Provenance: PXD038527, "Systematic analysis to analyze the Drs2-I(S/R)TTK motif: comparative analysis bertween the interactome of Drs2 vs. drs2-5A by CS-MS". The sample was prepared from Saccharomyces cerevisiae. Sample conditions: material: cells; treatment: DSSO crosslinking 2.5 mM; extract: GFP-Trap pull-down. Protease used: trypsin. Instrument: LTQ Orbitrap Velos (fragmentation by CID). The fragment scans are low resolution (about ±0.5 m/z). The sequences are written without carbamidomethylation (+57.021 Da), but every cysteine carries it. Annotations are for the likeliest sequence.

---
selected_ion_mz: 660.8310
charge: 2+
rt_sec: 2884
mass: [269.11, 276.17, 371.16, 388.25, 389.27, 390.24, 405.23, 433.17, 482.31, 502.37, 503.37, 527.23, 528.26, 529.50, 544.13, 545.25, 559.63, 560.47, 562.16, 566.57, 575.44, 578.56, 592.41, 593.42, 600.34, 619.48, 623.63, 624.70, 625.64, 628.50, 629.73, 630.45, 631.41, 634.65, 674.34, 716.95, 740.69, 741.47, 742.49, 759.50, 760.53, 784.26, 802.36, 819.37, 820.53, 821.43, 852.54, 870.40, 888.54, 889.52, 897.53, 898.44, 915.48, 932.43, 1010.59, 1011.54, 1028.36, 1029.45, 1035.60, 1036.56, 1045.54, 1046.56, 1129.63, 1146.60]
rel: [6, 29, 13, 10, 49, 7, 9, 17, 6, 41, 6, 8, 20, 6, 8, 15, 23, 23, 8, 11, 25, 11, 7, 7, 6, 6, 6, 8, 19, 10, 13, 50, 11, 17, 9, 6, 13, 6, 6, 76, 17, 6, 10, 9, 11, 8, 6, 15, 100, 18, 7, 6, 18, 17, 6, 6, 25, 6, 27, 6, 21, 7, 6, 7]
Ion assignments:
276.17	y2
389.27	y3
502.37	y4
630.45	y5
759.50	y6
888.54	y7
1035.60	y8
575.44	y9++
433.17	b4
562.16	b5
819.37	b7
932.43	b8
1045.54	b9
1146.60	b10
269.11	b3-NH3
545.25	b5-NH3
674.34	b6-NH3
802.36	b7-NH3
915.48	b8-NH3
1129.63	b10-NH3
405.23	a4
390.24	y3 13C
503.37	y4 13C
631.41	y5 13C
760.53	y6 13C
889.52	y7 13C
1036.56	y8 13C
1046.56	b9 13C
Potential peptides: {"GNNFEEQLLTR": "99%"}
Chemical formula: C56H89N17O20
Calculated monoisotopic mass: 1319.6470 Da
Precursor error: +0.4 ppm
Intensity explained: 63%
Protein: Trafficking protein particle complex II-specific subunit 130 (TRS130, Q03660)
Residues: 200-210
Observed mass: 1319.647 Da
Stretches of unproven order: G1-N2